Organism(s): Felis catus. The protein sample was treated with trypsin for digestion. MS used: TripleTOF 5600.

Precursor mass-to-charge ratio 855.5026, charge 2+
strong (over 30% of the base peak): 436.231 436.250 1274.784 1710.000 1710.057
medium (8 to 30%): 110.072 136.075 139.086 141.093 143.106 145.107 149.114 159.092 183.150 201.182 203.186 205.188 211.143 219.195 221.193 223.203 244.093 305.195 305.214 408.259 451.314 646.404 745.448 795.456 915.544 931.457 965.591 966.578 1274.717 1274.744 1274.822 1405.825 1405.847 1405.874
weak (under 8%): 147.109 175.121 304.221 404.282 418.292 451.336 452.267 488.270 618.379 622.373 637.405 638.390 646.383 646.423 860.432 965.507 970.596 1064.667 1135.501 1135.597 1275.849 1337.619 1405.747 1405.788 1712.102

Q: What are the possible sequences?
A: [iTRAQ8plex]-MPIVGLGTWK[iTRAQ8plex] [0.90]

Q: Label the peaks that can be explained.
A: b1 (436.25), parent (1710.00), y9 (1274.78), y1 (451.31), a1 (408.26), W immonium (159.09), y6 (965.59), b4 (745.45), y4 (795.46), b6 (915.54), y2 (637.41), b3 (646.38), a3 (618.38)

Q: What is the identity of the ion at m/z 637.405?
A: Ion y2 is the peak at m/z 637.405: the last 2 residues (WK), charge 1+.